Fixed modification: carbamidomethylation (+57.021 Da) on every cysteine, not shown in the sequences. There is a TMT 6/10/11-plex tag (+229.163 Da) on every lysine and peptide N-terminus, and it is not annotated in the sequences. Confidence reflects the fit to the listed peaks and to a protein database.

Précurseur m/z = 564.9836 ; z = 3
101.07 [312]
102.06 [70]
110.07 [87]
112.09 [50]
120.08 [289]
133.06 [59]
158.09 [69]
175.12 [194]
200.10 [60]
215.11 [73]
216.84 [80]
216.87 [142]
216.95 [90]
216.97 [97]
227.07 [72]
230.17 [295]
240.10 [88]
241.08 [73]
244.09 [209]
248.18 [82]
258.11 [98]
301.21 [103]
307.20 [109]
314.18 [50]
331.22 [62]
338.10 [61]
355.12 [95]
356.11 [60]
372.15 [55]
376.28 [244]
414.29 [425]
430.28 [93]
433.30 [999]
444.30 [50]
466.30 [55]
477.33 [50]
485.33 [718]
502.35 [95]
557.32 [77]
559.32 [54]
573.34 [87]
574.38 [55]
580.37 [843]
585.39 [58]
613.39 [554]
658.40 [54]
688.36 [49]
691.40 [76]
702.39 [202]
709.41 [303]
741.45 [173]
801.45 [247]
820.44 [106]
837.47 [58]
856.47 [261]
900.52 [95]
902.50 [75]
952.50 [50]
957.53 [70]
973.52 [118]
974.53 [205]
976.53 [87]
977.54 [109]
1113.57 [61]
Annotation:
433.30 → y_2
580.37 → y_3
485.33 → b_3
613.39 → b_4
414.29 → b_2
101.07 → Q immonium
709.41 → y_4
230.17 → whole tag
120.08 → F immonium
856.47 → b_6
376.28 → y_1
244.09 → int(QD)
741.45 → b_5
820.44 → y_5-NH3
301.21 → b_1
258.11 → int(QE)
240.10 → int(QE-H2O)
691.40 → y_4-H2O
102.06 → E immonium
1113.57 → b_8
200.10 → int(AQ)
585.39 → a_4
837.47 → y_5
372.15 → int(QQD)
952.50 → y_6
688.36 → y_10-NH3^2
Plausible peptides:
1. AIAQQDQEFGK (99%)
Mods: only the fixed ones; Elemental formula: C69[13C]8H123N17[15N]2O23; Theoretical neutral mass: 1691.9248 Da; Precursor mass error: +2.4 ppm; Matched intensity: 65%; Bonds covered: 10 of 10; Species: Rattus norvegicus; Observed mass: 1691.929 Da; Order taken from the database: none

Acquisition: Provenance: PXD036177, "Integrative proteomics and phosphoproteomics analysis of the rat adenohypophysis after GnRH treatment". The analysed material came from Rattus norvegicus. The proteins were cleaved with trypsin. Which instrument and fragmentation? Q Exactive HF and HCD.